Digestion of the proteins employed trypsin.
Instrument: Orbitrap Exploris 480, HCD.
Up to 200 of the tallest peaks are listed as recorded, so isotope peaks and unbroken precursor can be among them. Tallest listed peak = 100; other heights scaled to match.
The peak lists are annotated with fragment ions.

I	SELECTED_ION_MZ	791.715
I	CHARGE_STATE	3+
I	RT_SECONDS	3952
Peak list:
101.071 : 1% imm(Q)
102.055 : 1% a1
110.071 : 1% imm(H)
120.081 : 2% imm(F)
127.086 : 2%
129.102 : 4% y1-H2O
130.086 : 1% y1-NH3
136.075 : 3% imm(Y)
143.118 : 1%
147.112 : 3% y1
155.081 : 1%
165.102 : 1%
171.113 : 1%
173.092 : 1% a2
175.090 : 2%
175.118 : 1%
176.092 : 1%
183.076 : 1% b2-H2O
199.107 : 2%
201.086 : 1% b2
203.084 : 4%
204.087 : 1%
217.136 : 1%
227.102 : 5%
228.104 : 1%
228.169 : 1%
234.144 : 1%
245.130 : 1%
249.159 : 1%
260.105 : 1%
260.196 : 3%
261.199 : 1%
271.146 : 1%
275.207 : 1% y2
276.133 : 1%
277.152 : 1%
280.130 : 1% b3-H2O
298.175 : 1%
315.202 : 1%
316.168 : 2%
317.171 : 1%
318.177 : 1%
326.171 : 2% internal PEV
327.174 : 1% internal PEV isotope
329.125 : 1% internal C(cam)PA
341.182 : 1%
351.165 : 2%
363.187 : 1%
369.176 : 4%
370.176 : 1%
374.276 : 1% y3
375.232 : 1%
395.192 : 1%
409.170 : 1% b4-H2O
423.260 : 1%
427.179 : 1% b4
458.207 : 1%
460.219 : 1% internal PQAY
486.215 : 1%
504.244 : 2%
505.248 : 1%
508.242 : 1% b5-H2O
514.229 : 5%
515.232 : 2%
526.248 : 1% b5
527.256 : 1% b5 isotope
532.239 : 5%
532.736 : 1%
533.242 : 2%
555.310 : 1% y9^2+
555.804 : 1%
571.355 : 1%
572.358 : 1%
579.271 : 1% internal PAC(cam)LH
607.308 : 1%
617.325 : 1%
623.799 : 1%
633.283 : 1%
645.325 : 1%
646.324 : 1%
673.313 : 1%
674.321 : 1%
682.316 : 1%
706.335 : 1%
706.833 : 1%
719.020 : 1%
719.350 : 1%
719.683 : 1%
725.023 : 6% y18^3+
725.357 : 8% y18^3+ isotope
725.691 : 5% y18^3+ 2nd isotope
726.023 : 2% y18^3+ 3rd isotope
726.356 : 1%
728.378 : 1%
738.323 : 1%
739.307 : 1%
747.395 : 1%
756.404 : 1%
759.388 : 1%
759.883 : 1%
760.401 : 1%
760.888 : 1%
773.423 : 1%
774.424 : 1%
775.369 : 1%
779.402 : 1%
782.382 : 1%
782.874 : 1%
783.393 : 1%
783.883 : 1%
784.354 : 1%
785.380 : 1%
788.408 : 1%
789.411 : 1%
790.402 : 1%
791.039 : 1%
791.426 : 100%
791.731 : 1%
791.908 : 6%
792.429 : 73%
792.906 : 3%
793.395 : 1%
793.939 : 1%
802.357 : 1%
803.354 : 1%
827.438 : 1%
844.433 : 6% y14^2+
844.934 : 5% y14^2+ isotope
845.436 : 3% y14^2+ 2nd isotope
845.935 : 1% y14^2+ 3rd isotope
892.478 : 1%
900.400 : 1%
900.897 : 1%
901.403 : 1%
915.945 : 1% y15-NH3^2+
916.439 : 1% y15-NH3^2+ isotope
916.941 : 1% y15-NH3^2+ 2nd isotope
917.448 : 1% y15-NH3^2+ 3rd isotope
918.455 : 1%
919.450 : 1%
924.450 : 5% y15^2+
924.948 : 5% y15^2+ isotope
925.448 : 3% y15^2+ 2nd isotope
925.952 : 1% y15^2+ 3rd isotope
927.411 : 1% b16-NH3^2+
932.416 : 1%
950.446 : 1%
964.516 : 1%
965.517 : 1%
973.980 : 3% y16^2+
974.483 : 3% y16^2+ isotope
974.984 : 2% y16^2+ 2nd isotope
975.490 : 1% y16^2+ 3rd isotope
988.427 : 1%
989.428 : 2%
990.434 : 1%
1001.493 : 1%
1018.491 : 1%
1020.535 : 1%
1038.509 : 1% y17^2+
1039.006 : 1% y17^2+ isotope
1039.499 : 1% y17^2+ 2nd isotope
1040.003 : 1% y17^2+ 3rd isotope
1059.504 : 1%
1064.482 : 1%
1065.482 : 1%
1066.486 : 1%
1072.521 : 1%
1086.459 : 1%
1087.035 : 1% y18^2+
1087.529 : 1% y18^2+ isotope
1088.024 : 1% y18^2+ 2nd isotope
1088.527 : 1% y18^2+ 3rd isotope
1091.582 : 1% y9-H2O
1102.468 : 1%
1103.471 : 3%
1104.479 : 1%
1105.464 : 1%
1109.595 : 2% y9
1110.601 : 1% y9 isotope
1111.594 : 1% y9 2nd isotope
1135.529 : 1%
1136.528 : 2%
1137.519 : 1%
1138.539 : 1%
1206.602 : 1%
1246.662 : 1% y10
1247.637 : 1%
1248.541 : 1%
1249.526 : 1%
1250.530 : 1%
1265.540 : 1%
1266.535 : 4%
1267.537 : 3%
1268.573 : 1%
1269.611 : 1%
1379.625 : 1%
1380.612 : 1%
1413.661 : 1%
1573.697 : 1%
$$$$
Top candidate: EAPEVC(cam)PAC(cam)LHPQAYFEVKK (prob. 99%)
Modified residues: carbamidomethylation on C6 and carbamidomethylation on C9
Share of listed intensity explained: 25%
Bonds covered: 10 of 19
Observed mass: 2372.123 Da
Probable second peptide in the scan: AMIYNGEEFYESK (2+), giving b2 at 203.084, y2 at 234.144, b3 at 316.168, y3 at 363.187, y5 at 673.313, y6 at 802.357, y8 at 988.427, y9 at 1102.468